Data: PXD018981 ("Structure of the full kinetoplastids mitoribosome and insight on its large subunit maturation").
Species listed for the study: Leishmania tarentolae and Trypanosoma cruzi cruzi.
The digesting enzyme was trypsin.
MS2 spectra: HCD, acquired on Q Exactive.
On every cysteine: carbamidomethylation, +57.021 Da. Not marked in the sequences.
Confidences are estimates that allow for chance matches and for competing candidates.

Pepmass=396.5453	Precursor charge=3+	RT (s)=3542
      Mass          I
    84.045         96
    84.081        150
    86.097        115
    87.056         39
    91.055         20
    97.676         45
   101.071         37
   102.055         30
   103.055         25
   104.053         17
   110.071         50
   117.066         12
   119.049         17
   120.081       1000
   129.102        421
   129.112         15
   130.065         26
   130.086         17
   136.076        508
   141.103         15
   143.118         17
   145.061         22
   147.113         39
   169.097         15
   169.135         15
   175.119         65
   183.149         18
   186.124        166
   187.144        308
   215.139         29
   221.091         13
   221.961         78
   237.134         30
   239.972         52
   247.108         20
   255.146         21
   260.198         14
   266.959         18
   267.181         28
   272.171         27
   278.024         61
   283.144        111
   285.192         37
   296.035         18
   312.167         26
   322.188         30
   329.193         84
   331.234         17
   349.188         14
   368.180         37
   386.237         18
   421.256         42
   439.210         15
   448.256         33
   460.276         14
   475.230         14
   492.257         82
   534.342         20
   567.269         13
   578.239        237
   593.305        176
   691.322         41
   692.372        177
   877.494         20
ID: FYGKVTYGPR
Estimated probability: 0.99
Modifications: none
Elemental formula: C57H82N14O14
Share of listed intensity explained: 55%
Precursor neutral mass: 1186.614 Da
Residues the ladder does not order: F1-Y2, G3-K4
Peak identities:
| m/z | ion |
|---|---|
| 84.081 | imm. K-17 |
| 120.081 | imm. F |
| 129.112 | imm. R |
| 136.076 | imm. Y |
| 175.119 | y1 |
| 186.124 | int(GK) |
| 221.091 | int(YG) |
| 255.146 | y2-17 |
| 272.171 | y2 |
| 283.144 | a2 |
| 285.192 | int(GKV) |
| 312.167 | y3-17 |
| 329.193 | y3 |
| 349.188 | int(YGK) |
| 386.237 | int(GKVT) |
| 448.256 | int(YGKV) |
| 475.230 | y4-17 |
| 492.257 | y4 |
| 593.305 | y5 |
| 692.372 | y6 |
| 877.494 | y8 |
Looks chimeric with: VHMAQYEALK (3+), giving y1 147.113, b2 237.134, y2 260.198, y3 331.234, b4 439.210, y4 460.276, b5 567.269